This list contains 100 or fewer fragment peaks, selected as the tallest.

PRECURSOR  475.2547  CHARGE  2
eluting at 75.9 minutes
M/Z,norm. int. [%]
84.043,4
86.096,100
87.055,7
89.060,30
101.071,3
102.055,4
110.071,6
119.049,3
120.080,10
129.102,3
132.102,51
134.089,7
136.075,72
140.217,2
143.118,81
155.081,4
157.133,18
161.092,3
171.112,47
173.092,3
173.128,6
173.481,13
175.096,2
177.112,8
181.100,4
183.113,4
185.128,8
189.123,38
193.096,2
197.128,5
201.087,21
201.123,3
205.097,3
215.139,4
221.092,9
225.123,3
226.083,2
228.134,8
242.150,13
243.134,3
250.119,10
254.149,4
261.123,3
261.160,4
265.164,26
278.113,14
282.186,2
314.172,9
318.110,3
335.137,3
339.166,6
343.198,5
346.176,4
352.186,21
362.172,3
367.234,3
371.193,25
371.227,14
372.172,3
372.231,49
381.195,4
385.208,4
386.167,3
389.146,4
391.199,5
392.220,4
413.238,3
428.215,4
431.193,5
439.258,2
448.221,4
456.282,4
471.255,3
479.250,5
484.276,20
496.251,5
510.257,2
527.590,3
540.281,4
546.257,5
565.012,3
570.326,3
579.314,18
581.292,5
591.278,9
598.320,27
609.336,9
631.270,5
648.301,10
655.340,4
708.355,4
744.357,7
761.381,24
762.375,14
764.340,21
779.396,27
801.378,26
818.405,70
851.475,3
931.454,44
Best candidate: AVAELNYGL
Confidence: 0.99
Formula: C43H68N10O14; Matched intensity: 64%; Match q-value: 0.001; Protein: Transcriptional regulator QRICH1 (QRICH1, Q2TAL8); Protein's organism: Homo sapiens; Residues the ladder does not order: A1-V2
Fragment annotation: 86.10 imm. L/I; 143.12 a2; 136.08 imm. Y; 818.41 b8; 132.10 y1; 171.11 b2; 189.12 y2; 779.40 y7; 598.32 b6; 801.38 b8-NH3; 371.19 b4; 761.38 b7; 201.09 internal AE; 352.19 y3; 484.28 b5; 579.31 y5; 278.11 internal NY; 242.15 b3; 250.12 internal NY-CO; 221.09 internal YG; 314.17 internal AEL; 228.13 internal LN; 744.36 b7-NH3; 87.06 imm. N; 581.29 b6-NH3; 343.20 a4; 391.20 internal LNY; 84.04 imm. E-H2O; 456.28 a5; 428.22 internal AELN; 102.06 imm. E; 215.14 internal EL-CO; 448.22 y4-H2O; 708.36 y6; 173.09 internal AE-CO; 225.12 internal EL-H2O; 335.14 internal NYG; 413.24 internal VAEL; 570.33 a6; 243.13 internal EL; 193.10 internal YG-CO

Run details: The origin of the sample is Homo sapiens. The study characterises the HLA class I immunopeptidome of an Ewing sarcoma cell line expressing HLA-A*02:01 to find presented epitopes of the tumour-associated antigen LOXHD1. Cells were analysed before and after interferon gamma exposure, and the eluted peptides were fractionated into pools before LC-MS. Protease treatment was omitted before the peptides were measured. These spectra were measured on Orbitrap Fusion.